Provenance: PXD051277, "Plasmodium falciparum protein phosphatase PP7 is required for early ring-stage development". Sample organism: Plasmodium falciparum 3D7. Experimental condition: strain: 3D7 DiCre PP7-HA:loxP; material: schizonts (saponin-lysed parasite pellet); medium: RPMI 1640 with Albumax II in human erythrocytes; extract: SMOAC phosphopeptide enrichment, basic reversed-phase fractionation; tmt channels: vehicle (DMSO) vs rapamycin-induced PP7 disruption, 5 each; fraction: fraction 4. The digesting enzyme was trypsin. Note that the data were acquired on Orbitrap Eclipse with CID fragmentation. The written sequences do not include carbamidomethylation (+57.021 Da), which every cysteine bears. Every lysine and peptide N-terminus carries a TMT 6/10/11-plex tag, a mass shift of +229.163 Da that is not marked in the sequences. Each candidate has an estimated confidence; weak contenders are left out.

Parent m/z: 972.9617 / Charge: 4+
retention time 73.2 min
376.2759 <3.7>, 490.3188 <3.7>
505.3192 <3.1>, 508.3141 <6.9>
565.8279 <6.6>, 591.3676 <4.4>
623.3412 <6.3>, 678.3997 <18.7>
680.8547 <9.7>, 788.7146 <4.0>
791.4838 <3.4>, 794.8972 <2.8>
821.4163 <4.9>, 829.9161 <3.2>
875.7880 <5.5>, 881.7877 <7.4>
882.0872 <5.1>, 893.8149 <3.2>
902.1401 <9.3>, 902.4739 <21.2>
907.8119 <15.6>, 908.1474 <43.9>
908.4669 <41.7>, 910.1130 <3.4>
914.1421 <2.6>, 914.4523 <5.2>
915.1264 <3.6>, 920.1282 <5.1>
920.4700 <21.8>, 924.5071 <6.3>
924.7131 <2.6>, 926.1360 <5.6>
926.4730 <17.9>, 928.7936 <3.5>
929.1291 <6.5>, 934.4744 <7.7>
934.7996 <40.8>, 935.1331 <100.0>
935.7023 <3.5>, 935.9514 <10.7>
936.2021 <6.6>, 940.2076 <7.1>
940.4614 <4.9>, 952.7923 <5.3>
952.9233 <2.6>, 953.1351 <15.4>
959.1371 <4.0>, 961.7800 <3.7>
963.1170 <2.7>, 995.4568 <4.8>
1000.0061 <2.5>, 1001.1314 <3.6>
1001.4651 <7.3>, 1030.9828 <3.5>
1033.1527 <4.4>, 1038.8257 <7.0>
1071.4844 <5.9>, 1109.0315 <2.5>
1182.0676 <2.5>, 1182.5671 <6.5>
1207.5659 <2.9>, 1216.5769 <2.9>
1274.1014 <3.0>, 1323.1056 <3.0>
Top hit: KLAEDDDDNNNNNERFPNS(+79.97)NENISTNK (confidence 90%)
Modified residues: phosphorylation on S19
Formula: C148[13C]12H254N44[15N]3O63P
Theoretical neutral mass: 3887.8168 Da
Error: +0.2 ppm
Bond coverage: 11 of 26
Protein match: Uncharacterized protein (PF3D7_1345400, A0A5K1K9F6)
Location: 116-142
Taxon: Plasmodium falciparum
Precursor neutral mass: 3887.818 Da
Residues whose order the peaks leave open: K1-D5, N11-F16, P17-N22
Annotated peaks: [(376.28, "y1"), (490.32, "y2"), (508.31, "b5^2"), (565.83, "b6^2"), (591.37, "y3"), (623.34, "b7^2"), (678.40, "y4"), (680.85, "b8^2"), (791.48, "y5"), (794.90, "b10^2"), (1182.07, "b16^2"), (1182.57, "b16^2 iso1")]